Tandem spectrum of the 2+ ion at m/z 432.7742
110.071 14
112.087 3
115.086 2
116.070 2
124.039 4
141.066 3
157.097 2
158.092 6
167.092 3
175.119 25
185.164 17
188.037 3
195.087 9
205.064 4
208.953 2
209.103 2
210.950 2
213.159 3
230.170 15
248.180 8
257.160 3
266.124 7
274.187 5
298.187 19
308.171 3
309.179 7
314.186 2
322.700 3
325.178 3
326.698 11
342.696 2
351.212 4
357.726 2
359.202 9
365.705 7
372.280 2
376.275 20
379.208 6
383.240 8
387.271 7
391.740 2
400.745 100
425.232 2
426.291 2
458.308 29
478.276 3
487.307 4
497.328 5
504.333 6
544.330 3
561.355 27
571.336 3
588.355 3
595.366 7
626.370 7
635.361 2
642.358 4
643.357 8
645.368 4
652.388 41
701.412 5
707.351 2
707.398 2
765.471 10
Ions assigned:
175.12  y1
274.19  y2
387.27  y3
458.31  y4
595.37  y5
298.19  y5++
652.39  y6
326.70  y6++
765.47  y7
383.24  y7++
213.16  b2
478.28  b5
158.09  y1-NH3
257.16  y2-NH3
635.36  y6-NH3
185.16  a2
266.12  int(GHA)
308.17  int(LGH)
379.21  int(LGHA)
110.07  imm H
112.09  imm R-NH3
Putative peptide: VLGHALVR - secure
Modified residues: none | Calculated monoisotopic mass: 863.5341 Da | Error: -0.3 ppm | Intensity explained: 42% | Bond coverage: 7 of 7 | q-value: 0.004 | Protein: Acyl-coenzyme A oxidase (ACOX3, A0ABI7Z2U2) | Residues: 85-92 | Organism: Felis catus | Precursor neutral mass: 863.534 Da

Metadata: The sample was obtained from Felis catus. Experimental condition: material: kidney cortex. Digested with trypsin. Spectra were acquired on Orbitrap Fusion Lumos.